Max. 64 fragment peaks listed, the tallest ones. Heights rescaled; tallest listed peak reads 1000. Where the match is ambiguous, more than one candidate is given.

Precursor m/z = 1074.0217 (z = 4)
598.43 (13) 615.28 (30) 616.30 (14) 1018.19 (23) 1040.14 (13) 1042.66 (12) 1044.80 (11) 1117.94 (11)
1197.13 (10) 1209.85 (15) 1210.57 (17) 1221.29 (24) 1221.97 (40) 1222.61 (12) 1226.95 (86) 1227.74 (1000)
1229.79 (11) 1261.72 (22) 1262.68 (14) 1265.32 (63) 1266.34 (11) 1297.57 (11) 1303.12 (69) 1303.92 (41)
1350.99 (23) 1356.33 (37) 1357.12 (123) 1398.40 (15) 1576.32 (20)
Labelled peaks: 615.28 (b5); 616.30 (b5 iso1); 1226.95 (y34 3+); 1261.72 (y11); 1262.68 (y11 iso1); 1356.33 (y37 3+); 1357.12 (b25-H2O 2+)
Likeliest peptide: NLC(+57.02)NIPC(+57.02)SALLSSDITASVNC(+57.02)AKKIVSDGNGMNAWVAWR (tentative)
Neutral mass: 4292.058 Da

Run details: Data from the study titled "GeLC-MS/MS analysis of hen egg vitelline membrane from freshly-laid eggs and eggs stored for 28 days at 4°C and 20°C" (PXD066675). The sample was taken from Gallus gallus. The study asks how the proteome of the hen egg vitelline membrane changes during 28 days of egg storage at 4 °C and at 20 °C. Membranes from freshly laid eggs and from stored eggs were pooled (six pools of four eggs per condition) and analysed by label-free GeLC-MS/MS in technical triplicate. Protein cleavage by trypsin. Data were collected on LTQ Orbitrap Velos. Expect fragment mass errors of up to 0.5 m/z.